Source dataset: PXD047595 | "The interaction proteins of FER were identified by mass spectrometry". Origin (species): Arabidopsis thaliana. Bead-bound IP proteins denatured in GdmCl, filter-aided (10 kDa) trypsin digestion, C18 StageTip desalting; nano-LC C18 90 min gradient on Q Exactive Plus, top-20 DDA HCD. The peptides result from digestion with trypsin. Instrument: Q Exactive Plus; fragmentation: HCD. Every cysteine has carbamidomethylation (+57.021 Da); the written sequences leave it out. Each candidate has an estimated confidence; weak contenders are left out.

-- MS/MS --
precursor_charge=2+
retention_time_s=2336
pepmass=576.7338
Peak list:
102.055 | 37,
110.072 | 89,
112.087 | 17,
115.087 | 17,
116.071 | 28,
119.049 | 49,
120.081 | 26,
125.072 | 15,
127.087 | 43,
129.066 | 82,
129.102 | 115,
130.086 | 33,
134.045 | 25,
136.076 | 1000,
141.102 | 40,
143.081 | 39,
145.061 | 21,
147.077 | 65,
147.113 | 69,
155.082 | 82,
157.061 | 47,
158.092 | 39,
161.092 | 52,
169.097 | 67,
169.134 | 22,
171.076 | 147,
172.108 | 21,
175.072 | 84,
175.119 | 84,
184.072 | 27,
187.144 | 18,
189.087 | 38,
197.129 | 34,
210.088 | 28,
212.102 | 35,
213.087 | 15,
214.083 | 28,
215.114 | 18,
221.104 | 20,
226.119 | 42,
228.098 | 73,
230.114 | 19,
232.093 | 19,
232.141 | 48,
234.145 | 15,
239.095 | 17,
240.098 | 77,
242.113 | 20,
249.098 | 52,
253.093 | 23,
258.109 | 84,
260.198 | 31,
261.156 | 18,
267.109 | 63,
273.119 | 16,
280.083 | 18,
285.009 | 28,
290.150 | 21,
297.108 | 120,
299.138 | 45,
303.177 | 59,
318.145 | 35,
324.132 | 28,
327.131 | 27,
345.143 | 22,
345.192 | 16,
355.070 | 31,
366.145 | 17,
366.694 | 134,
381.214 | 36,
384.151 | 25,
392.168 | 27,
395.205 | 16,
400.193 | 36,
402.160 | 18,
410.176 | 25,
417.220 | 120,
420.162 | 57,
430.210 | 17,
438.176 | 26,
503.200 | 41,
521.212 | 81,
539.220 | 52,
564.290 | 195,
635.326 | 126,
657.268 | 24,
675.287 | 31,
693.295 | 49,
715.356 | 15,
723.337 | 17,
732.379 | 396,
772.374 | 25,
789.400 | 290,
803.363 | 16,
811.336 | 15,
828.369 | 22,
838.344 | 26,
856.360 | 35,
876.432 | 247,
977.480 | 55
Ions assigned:
  134.045 y1
  297.108 y2
  267.109 b2
  324.132 b3
  438.176 b4
  539.220 b5
  693.295 b7
  856.360 b8
  811.336 y7-18
  249.098 b2-18
  420.162 b4-18
  521.212 b5-18
  675.287 b7-18
  838.344 b8-18
  102.055 a1
  410.176 a4
  828.369 a8
  273.119 internal GNT
  318.145 internal PGY
  110.072 Imm-H
  136.076 Imm-Y
Putative peptide: EHGNTPGYYD (prob. 90%)
Mods: none
Elemental formula: C50H65N13O19
Monoisotopic mass: 1151.4520 Da
Precursor mass error: +0.9 ppm
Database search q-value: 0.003
Neutral mass: 1151.453 Da
Order not fixed by the main ion series: E1-H2, P6-G7